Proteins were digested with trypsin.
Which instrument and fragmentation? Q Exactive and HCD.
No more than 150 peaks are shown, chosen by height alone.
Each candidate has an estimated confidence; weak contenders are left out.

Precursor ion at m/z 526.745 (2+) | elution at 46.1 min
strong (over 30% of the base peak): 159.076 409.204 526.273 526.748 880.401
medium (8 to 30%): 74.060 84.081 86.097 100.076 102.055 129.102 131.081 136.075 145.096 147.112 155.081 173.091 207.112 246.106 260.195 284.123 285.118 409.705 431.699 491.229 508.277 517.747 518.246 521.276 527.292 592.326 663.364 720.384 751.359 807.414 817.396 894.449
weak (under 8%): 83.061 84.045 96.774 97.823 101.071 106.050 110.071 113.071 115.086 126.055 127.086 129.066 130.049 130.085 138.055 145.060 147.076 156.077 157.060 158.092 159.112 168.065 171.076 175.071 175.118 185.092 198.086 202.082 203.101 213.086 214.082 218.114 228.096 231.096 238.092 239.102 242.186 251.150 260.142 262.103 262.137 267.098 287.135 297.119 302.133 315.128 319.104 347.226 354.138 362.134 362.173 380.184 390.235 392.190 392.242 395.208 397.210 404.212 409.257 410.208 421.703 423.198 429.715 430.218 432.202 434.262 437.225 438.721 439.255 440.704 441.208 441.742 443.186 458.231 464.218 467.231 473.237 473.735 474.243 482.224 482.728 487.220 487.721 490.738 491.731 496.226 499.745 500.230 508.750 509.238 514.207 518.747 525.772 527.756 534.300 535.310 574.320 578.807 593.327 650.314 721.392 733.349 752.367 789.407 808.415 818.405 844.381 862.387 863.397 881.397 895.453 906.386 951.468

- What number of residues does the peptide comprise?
  The peptide is 9 residues long.

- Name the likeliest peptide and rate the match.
  ATETEMKDK (99%)

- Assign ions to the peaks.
  74.060: imm(T)
84.045: imm(E-H2O)
84.081: imm(K-NH3)
102.055: imm(E)
129.102: y1-H2O
130.085: y1-NH3
145.096: a2
147.112: y1
155.081: b2-H2O
173.091: b2
262.137: y2
284.123: b3-H2O
302.133: b3
362.134: internal-TEM
390.235: y3
431.699: y7-H2O 2+
432.202: y7-H2O 2+ isotope
440.704: y7 2+
441.208: y7 2+ isotope
482.224: y8-H2O 2+
482.728: y8-H2O 2+ isotope
491.229: y8 2+
491.731: y8 2+ isotope
514.207: b5-H2O
517.747: precursor-H2O 2+
518.246: precursor-H2O 2+ isotope
518.747: precursor-H2O 2+ 2nd isotope
521.276: y4
526.748: precursor 2+
650.314: y5
733.349: y6-H2O
751.359: y6
752.367: y6 isotope
862.387: y7-H2O
863.397: y7-H2O isotope
880.401: y7
881.397: y7 isotope
906.386: b8